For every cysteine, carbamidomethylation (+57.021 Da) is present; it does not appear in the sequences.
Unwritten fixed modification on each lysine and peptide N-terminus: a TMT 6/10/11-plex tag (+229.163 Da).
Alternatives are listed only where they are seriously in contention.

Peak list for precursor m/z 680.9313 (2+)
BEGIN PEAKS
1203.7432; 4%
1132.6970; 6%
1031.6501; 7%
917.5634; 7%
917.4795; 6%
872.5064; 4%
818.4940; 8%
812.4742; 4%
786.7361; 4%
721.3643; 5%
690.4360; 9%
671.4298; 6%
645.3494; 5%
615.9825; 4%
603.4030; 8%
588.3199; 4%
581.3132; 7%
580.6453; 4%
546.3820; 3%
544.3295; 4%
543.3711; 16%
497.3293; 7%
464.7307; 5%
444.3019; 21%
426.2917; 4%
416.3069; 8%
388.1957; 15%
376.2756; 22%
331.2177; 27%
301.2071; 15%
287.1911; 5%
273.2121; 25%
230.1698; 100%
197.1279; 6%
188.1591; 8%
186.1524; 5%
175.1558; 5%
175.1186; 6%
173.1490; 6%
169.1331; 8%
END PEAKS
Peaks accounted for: 230.17 [tag ion]; 331.22 [b(1)]; 376.28 [y(1)]; 416.31 [a(2)]; 426.29 [b(2)-H2O]; 444.30 [b(2)]; 543.37 [b(3)]; 546.38 [y(3)]; 603.40 [y(4)]; 671.43 [b(4)]; 690.44 [y(5)]; 818.49 [y(6)]; 872.51 [b(7)]; 917.56 [y(7)]
Putative peptide: TIVQSGGIK
Certainty: confident
Other candidates: none
Chemical formula: C55[13C]8H111N13[15N]2O17
Mass error: -0.8 ppm
Share of listed intensity explained: 57%
Bond coverage: 8 of 8
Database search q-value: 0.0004
Neutral mass: 1359.848 Da

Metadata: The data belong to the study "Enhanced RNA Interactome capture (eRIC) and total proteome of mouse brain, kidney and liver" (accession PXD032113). Material from Mus musculus was analysed. Ex vivo enhanced RNA interactome capture (eRIC) was used to define the RNA-bound proteomes of mouse brain, kidney and liver, comparing UV-crosslinked organ cryosections with non-crosslinked controls and with the total proteome input. Conditions of this sample: strain: C57BL/6J; genotype: wild type. Protease used: trypsin. Mass spectrometer: Orbitrap Fusion Lumos.